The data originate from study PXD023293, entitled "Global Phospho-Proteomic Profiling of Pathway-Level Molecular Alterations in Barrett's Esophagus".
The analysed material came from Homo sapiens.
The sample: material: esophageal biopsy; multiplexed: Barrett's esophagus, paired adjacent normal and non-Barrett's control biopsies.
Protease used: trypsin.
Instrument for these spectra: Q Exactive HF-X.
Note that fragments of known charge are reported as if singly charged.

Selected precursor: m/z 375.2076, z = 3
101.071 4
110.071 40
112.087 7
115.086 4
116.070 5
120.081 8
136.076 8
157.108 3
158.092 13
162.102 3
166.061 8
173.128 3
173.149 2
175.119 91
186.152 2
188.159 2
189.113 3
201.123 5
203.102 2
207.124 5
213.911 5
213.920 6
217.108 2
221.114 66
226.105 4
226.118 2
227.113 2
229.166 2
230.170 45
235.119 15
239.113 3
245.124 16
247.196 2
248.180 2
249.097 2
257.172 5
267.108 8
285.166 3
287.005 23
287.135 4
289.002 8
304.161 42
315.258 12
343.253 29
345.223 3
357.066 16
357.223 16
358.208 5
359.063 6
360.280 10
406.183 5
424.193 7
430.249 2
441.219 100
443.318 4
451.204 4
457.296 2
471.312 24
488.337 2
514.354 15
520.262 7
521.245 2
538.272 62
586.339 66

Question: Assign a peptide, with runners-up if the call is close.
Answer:
1) [TMT6plex]-LQDPHER 98%

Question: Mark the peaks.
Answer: {"441.219": "y3", "175.119": "y1", "221.114": "y3++", "586.339": "b3", "538.272": "y4", "230.170": "whole tag", "304.161": "y2", "110.071": "H immonium", "343.253": "b1", "471.312": "b2", "235.119": "internal PH", "158.092": "y1-NH3", "315.258": "a1", "267.108": "internal HE", "520.262": "y4-H2O", "424.193": "y3-NH3", "112.087": "R-NH3 immonium", "207.124": "internal PH-CO", "287.135": "y2-NH3", "443.318": "a2", "101.071": "Q immonium", "239.113": "internal HE-CO", "157.108": "y1-H2O", "521.245": "y4-NH3", "249.097": "internal HE-H2O"}